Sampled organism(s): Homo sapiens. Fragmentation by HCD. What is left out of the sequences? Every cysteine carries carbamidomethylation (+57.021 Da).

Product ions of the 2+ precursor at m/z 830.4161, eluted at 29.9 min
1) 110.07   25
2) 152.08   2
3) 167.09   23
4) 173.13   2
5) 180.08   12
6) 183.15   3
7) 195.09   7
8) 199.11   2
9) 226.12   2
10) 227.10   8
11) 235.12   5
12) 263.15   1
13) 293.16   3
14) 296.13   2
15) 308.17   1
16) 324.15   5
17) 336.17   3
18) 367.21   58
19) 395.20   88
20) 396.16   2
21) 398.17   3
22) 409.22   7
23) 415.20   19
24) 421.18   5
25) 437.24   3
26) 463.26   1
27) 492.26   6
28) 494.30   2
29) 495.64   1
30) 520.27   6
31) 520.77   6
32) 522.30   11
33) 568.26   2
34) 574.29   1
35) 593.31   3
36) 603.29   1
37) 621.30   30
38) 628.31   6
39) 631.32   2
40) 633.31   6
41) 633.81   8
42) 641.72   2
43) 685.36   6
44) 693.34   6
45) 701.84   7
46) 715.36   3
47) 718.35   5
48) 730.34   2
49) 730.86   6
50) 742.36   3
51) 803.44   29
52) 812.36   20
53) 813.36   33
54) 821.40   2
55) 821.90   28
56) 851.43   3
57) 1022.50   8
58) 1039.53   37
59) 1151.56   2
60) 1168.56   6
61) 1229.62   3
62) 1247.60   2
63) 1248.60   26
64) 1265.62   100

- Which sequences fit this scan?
  SLGHPEPLSNGRPQGN - 99%

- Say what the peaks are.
  110.07 [H immonium]; 167.09 [int. GH-28]; 173.13 [a(2)]; 195.09 [int. GH]; 199.11 [int. PE-28]; 226.12 [int. PQ]; 227.10 [int. PE]; 235.12 [int. HP]; 308.17 [int. LGH]; 324.15 [int. PEP]; 367.21 [a(4)]; 395.20 [b(4)]; 415.20 [y(4)]; 421.18 [int. GHPE]; 437.24 [int. PEPL]; 492.26 [b(5)]; 520.27 [y(10)^2+]; 520.77 [y(10)^2+ M+1]; 603.29 [b(6)-18]; 621.30 [b(6)]; 628.31 [y(6)]; 633.31 [y(12)^2+]; 633.81 [y(12)^2+ M+1]; 701.84 [y(13)^2+]; 718.35 [b(7)]; 742.36 [y(7)]; 812.36 [y(8)-17]; 821.90 [parent-17^2+]; 1022.50 [y(10)-17]; 1039.53 [y(10)]; 1168.56 [y(11)]; 1247.60 [y(12)-18]; 1248.60 [y(12)-17]; 1265.62 [y(12)]

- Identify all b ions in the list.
  b4, b5, b6 and b7.

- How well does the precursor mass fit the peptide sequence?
  By calculation the m/z is 830.4135, which means an error of +3.1 ppm.